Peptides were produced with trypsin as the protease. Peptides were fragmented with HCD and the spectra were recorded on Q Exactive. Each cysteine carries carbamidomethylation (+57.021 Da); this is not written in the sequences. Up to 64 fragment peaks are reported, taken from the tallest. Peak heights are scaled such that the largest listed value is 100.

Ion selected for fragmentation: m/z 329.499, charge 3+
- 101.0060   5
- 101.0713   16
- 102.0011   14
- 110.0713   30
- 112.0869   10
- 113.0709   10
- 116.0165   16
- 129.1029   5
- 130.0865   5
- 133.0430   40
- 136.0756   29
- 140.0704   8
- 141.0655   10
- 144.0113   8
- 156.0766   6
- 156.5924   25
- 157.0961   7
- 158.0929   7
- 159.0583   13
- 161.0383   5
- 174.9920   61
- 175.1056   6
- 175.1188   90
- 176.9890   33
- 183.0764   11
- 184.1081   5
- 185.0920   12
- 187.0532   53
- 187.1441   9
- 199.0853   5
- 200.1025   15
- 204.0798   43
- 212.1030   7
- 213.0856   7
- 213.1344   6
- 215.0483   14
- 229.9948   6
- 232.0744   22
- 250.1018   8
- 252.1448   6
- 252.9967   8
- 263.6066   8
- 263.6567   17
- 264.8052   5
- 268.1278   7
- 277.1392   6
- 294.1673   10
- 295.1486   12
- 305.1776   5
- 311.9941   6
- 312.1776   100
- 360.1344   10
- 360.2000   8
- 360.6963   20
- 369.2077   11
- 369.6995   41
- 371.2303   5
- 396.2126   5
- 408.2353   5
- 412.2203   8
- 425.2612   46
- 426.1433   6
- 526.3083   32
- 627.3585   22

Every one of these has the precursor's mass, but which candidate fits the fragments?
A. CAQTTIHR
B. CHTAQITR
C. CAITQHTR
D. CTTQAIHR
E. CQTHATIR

Option A. Count the b and y ions that match: 10 for A, 1 for B, 2 for C, 5 for D and 1 for E.

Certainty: very strong
Assigned peaks: 175.1188 = y(1), 312.1776 = y(2), 156.5924 = y(2)^2, 425.2612 = y(3), 213.1344 = y(3)^2, 526.3083 = y(4), 263.6567 = y(4)^2, 627.3585 = y(5), 232.0744 = b(2), 360.1344 = b(3), 158.0929 = y(1)-17, 294.1673 = y(2)-18, 295.1486 = y(2)-17, 408.2353 = y(3)-17, 305.1776 = y(5)-18^2, 369.2077 = y(6)-18^2, 369.6995 = y(6)-17^2, 133.0430 = a(1), 204.0798 = a(2), 200.1025 = int. AQ, 101.0713 = imm(Q), 110.0713 = imm(H), 112.0869 = imm(R-17), 157.0961 = y(2)^2 iso1